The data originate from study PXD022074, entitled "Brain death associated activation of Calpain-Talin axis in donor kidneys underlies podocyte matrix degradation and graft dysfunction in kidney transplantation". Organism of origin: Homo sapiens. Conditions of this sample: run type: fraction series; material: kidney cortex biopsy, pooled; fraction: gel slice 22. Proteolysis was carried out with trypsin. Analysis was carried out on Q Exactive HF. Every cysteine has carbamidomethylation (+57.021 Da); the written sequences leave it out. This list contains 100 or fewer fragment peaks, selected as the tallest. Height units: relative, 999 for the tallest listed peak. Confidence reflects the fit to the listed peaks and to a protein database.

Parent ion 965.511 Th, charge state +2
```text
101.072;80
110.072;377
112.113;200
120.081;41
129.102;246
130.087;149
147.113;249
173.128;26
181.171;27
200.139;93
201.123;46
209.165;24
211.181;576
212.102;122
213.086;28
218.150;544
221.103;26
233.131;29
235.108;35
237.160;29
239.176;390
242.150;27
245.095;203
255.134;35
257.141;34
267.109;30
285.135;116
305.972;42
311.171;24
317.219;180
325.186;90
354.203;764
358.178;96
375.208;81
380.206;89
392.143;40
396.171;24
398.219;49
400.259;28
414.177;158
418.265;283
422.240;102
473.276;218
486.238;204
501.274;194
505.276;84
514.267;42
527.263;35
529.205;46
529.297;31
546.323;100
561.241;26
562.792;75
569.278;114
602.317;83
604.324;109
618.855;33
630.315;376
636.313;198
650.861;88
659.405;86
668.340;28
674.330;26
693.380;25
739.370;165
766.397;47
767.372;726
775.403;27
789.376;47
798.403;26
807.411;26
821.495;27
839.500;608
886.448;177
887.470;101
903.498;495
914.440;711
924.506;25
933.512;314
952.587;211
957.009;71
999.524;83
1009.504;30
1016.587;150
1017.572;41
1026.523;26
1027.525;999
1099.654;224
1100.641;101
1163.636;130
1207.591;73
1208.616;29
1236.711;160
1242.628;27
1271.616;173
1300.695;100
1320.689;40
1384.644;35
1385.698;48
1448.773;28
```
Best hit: (+26)-VLDFEHFLPM(ox)LQTVAK (0.90)
PTMs: an acetaldehyde adduct on the N-terminus and oxidation on M10 | Monoisotopic mass: 1929.0070 Da | Bonds covered: 14 of 15 | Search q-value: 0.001 | From protein: Myosin light polypeptide 6 (MYL6, P60660) | Protein positions: 64-79 | Species: Homo sapiens | Observed mass: 1929.007 Da
Labelled peaks: 147.11 (y1), 218.15 (y2), 317.22 (y3), 418.27 (y4), 546.32 (y5), 659.41 (y6), 903.50 (y8), 1016.59 (y9), 1163.64 (y10), 1300.70 (y11), 650.86 (y11++), 239.18 (b2), 354.20 (b3), 501.27 (b4), 630.32 (b5), 767.37 (b6), 914.44 (b7), 1027.53 (b8), 514.27 (b8++), 562.79 (b9++), 1271.62 (b10), 636.31 (b10++), 807.41 (b13++), 129.10 (y1-H2O), 130.09 (y1-NH3), 200.14 (y2-H2O), 201.12 (y2-NH3), 400.26 (y4-H2O), 529.30 (y5-NH3), 839.50 (y8-CH4SO), 952.59 (y9-CH4SO), 1099.65 (y10-CH4SO), 1236.71 (y11-CH4SO), 1009.50 (b8-H2O), 798.40 (b13-H2O++), 211.18 (a2), 473.28 (a4), 602.32 (a5), 886.45 (a7), 999.52 (a8), 933.51 (p-CH4SO++), 957.01 (p-NH3++), 242.15 (internal LQ), 245.10 (internal PM(ox)), 257.14 (internal HF-CO), 267.11 (internal EH), 285.14 (internal HF), 358.18 (internal LPM(ox)), 392.14 (internal DFE), 398.22 (internal HFL), 414.18 (internal FEH), 486.24 (internal PM(ox)LQ), 527.26 (internal EHFL), 529.21 (internal DFEH), 101.07 (imm. Q), 110.07 (imm. H), 120.08 (imm. F)